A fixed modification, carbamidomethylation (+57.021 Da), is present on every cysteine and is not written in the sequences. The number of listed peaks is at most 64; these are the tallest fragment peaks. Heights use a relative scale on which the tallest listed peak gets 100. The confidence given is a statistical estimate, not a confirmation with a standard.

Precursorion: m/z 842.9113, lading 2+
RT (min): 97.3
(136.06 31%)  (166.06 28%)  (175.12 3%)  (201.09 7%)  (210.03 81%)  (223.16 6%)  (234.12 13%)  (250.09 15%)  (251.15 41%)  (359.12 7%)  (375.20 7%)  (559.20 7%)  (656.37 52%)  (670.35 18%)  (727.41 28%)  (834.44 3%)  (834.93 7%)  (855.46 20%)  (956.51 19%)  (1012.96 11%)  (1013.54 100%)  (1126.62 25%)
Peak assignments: y1 at 175.12, y3 at 375.20, y6 at 656.37, y7 at 727.41, y8 at 855.46, y9 at 956.51, y10 at 1013.54, y11 at 1126.62, b2 at 201.09, b5 at 559.20, internal DDQ at 359.12
Top hit: AEDDQLGTQAPLAAER (99%)
PTMs: none
Molecular formula: C69H113N21O28
Monoisotopic mass: 1683.8064 Da
Cleavages seen: 9 of 15
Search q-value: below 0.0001
Source protein: Uncharacterized protein (PP_4582, Q88E84)
Residues: 127-142
Precursor neutral mass: 1683.808 Da
Order not shown by the fragments: A1-E2, D3-Q5, P11-A13, A14-E15

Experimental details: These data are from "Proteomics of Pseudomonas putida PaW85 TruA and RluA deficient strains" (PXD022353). The sample comes from Pseudomonas putida KT2440. Sample details: strain: PaW85 (KT2440 isogenic); material: whole cells; genotype: wild type; medium: M9 glucose + casamino acids; time: mid-log phase. Cleavage enzyme: trypsin. Instrument used: LTQ Orbitrap XL.